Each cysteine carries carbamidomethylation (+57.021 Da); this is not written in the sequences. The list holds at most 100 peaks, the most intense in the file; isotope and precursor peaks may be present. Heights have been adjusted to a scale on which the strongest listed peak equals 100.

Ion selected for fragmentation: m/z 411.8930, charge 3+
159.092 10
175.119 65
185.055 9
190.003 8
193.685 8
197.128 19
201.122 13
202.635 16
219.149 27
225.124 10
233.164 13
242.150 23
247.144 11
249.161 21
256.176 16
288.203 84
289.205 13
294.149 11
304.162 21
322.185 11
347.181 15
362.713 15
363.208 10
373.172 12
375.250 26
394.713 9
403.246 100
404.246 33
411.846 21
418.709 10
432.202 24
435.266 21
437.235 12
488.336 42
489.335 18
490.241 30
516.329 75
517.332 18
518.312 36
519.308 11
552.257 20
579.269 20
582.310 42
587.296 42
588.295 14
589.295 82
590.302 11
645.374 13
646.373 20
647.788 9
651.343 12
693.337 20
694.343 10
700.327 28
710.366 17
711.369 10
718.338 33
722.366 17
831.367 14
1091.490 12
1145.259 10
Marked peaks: 175.119 y1, 219.149 VF-28 internal, 247.144 VF internal, 256.176 b2, 288.203 y2, 289.205 y2 13C, 375.250 a3, 403.246 b3, 404.246 b3 13C, 488.336 a4, 489.335 a4 13C, 516.329 b4, 517.332 b4 13C, 589.295 y5, 590.302 y5 13C, 645.374 b5, 700.327 y6-18, 718.338 y6
Rank 1: RVFIEGEDLR
Conf.: 98%
Elemental formula: C54H88N16O17
Mass error: +4.7 ppm
Matched intensity: 50%
Bonds covered: 6 of 9
Protein: UDP-glucose 6-dehydrogenase (nsd, O66443)
Residues: 362-371
Measured neutral mass: 1232.657 Da

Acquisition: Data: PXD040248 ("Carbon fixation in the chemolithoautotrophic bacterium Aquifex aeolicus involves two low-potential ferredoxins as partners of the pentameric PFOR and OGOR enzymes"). Origin (species): Aquifex aeolicus. Sample details: strain: VF5; material: cells; medium: SME mineral medium with H2/CO2 and thiosulfate; time: late exponential phase; extract: soluble fraction. Digest: trypsin. Setup: Q Exactive, HCD.